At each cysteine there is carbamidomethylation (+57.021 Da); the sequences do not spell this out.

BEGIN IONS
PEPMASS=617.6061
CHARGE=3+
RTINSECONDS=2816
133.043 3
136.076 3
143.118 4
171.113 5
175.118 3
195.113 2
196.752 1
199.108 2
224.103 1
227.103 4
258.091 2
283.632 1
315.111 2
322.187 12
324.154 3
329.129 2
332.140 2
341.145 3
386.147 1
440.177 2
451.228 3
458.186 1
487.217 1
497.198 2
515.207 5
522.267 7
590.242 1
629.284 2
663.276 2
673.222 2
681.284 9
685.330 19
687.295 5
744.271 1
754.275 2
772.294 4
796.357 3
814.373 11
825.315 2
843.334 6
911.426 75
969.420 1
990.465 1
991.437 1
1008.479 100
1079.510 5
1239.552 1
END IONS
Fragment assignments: 175.12 [y1 +R] | 322.19 [y2 +F] | 451.23 [y3 +E] | 522.27 [y4 +A] | 685.33 [y5 +Y] | 814.37 [y6 +E] | 911.43 [y7 +P] | 1008.48 [y8 +P] | 1079.51 [y9 +A] | 1239.55 [y10 +C] | 171.11 [b2 +VA] | 458.19 [b5 +N[+0.9840]GD] | 515.21 [b6 +G] | 772.29 [b8 +PC] | 843.33 [b9 +A] | 796.36 [y6-H2O] | 990.47 [y8-H2O] | 440.18 [b5-H2O] | 497.20 [b6-H2O] | 754.28 [b8-H2O] | 825.32 [b9-H2O] | 143.12 [a2] | 487.22 [a6] | 195.11 [PP internal] | 199.11 [PE-CO internal] | 227.10 [PE internal] | 258.09 [PC internal] | 315.11 [GPC internal] | 324.15 [PPE internal] | 329.13 [PCA internal] | 386.15 [GPCA internal] | 590.24 [PEYAE internal] | 687.30 [PPEYAE internal] | 133.04 [C(cam) immonium] | 136.08 [Y immonium]
Proposed peptide: VAN[+0.9840]GDGPCAPPEYAEFR [95%]
Precursor mass error: +1.3 ppm | Explained intensity: 92% | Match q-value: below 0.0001 | From protein: Protein phosphatase 2C homolog 2 (SMACR_06516, A0A8S8ZGC1) | Organism: Sordaria macrospora

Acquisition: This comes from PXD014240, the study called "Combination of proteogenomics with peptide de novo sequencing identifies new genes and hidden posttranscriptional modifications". Sample from Sordaria macrospora. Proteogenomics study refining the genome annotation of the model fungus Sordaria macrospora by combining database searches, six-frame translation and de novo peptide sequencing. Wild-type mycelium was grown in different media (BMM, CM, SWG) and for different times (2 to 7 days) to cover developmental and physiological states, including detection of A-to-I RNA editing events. Recorded for this sample: strain: R19027 (wild type); genotype: wild type; genome: PRJNA391581; material: mycelium; time: 7 days; medium: BMM liquid medium; method: trypsin digestion, pH 8. The proteins underwent trypsin digestion.